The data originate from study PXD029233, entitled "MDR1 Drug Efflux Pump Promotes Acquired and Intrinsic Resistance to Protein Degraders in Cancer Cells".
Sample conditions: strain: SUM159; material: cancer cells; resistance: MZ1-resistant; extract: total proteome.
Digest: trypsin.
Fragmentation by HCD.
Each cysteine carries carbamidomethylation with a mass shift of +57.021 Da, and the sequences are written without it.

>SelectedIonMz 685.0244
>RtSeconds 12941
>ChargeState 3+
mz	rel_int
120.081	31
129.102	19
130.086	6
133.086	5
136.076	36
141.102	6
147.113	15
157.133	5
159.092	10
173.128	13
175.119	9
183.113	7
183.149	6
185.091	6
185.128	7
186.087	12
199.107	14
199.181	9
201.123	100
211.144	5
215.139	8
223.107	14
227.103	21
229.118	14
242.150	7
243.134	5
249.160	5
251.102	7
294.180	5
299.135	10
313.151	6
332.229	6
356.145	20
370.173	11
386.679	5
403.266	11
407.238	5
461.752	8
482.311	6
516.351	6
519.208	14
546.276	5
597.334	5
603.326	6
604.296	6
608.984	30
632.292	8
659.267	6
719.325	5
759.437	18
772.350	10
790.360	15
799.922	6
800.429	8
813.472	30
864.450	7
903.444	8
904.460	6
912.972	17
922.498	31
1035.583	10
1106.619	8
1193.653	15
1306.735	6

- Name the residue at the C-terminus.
  Lysine, K.

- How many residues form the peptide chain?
  Its length is 18 residues.

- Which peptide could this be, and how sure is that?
  DLPEEYLSAIYNEIAGKK (prob. 99%)

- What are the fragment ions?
  129.102 y1-H2O; 130.086 y1-NH3; 136.076 immonium Y; 147.113 y1; 157.133 int(AI-CO); 183.149 int(LP-CO); 185.128 int(AI); 199.107 int(PE-CO); 201.123 a2; 211.144 int(LP); 215.139 int(EI-CO); 227.103 int(PE); 229.118 b2; 242.150 int(IAG); 243.134 int(EI); 332.229 y3; 356.145 int(PEE); 403.266 y4; 461.752 y8 2+; 516.351 y5; 519.208 int(PEEY); 597.334 y11 2+; 608.984 y16 3+; 632.292 int(PEEYL); 719.325 int(PEEYLS); 759.437 y7; 799.922 y14 2+; 800.429 y14 2+ M+1; 864.450 y15 2+; 904.460 y16-NH3 2+; 912.972 y16 2+; 922.498 y8; 1035.583 y9; 1106.619 y10; 1193.653 y11; 1306.735 y12